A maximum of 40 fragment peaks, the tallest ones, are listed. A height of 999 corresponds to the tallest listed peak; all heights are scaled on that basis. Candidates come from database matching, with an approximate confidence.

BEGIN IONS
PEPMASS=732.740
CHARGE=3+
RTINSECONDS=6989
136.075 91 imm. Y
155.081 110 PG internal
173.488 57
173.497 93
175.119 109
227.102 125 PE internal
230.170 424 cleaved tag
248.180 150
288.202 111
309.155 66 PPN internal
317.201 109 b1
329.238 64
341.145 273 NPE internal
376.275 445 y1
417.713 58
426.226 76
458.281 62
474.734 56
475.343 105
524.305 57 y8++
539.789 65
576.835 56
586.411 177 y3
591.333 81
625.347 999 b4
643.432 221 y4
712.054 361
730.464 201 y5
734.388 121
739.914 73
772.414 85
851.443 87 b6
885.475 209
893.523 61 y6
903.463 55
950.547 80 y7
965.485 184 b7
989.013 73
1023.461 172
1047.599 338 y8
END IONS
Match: [TMT6plex]-SPPNPENIAPGYSGPLK[TMT6plex]
Estimated probability: 99%
PTMs: a TMT 6/10/11-plex tag on the N-terminus and a TMT 6/10/11-plex tag on K17
Chemical formula: C94[13C]8H160N22[15N]2O29
Monoisotopic mass: 2195.1992 Da
Intensity explained: 64%
Bonds covered: 11 of 16
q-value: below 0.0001
Measured neutral mass: 2195.198 Da

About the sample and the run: Organism: Sus scrofa domesticus. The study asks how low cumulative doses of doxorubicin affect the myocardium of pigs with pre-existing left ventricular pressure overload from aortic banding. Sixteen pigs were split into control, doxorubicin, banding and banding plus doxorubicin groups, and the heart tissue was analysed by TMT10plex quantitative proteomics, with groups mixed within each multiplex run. Sample conditions: strain: Large White; material: myocardial tissue. Enzyme used for proteolysis: trypsin. Instrument = Orbitrap Fusion; fragmentation = HCD.